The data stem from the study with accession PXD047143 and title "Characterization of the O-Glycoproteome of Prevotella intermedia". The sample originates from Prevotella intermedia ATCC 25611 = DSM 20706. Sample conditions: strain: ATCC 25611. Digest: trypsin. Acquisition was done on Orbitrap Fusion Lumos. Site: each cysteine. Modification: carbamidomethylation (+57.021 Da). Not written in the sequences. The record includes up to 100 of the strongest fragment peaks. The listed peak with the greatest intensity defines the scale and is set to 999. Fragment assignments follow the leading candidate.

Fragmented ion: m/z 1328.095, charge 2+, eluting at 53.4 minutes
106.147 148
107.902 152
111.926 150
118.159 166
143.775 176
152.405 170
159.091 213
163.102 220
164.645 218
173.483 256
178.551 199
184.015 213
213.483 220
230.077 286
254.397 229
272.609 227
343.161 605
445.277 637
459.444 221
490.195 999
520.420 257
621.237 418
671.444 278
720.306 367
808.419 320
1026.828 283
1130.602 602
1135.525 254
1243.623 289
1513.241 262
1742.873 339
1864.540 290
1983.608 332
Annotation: 230.077 is b2, 343.161 is b3, 445.277 is y4, 490.195 is b4, 621.237 is b5, 671.444 is y6, 720.306 is b6, 1130.602 is y10
First choice: DNIM[Oxidation]MVEGEM[Oxidation]DEVSEQDLINALK
Confidence: 0.85
Other contenders: DNIMM[Oxidation]VEGEM[Oxidation]DEVSEQDLINALK 0.05
Localization is not certain.
PTMs: oxidation on M4 and oxidation on M10
Molecular formula: C108H179N27O44S3
Cleavages seen: 8 of 22
Organism: Prevotella intermedia
Order taken from the database: D1-N2, E7-V13, S14-D17, N20-K23